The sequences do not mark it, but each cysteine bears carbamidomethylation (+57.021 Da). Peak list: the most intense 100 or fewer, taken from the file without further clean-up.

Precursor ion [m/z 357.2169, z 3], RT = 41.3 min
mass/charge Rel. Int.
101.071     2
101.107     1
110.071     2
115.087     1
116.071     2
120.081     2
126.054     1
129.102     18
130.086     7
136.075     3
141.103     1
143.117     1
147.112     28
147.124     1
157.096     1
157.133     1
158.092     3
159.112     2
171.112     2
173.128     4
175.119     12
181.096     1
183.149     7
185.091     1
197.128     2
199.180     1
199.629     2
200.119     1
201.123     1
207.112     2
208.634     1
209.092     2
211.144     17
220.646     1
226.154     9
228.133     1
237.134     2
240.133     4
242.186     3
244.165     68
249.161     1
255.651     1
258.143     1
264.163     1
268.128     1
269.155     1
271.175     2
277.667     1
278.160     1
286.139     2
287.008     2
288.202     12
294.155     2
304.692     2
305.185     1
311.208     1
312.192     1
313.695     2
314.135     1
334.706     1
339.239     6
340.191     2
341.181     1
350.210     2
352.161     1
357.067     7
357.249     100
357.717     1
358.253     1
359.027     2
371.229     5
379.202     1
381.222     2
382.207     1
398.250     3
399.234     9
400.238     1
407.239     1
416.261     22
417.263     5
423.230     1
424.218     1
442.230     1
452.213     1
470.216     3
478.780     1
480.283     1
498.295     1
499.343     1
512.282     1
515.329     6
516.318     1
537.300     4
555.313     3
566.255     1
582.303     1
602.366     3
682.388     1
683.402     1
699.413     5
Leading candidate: LKEPSVQLR (confidence 99%)
Modified residues: none; Calculated mass: 1068.6291 Da; Error: -0.3 ppm; Cleavages seen: 8 of 8; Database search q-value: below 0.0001; Observed mass: 1068.629 Da; Order not shown by the fragments: none
Fragment matches: 101.07: imm(Q), 101.11: imm(K), 158.09: y(1)-17, 175.12: y(1), 200.12: y(3)-17^2+, 208.63: y(3)^2+, 242.19: b(2), 269.16: b(5)-18^2+, 271.18: y(2)-17, 278.16: b(5)^2+, 288.20: y(2), 314.14: internal EPS, 350.21: y(6)^2+, 371.23: b(3), 398.25: y(3)-18, 399.23: y(3)-17, 400.24: y(3)-17 isotope, 416.26: y(3), 417.26: y(3) isotope, 442.23: internal KEPS, 478.78: y(8)^2+, 515.33: y(4), 537.30: b(5)-18, 555.31: b(5), 602.37: y(5), 682.39: y(6)-17, 699.41: y(6)

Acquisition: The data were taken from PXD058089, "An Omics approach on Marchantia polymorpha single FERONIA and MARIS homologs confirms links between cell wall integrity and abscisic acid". In terms of species, the sample is from Marchantia polymorpha. Proteolytic enzyme: trypsin. Note that the data were acquired on Q Exactive Plus with HCD fragmentation.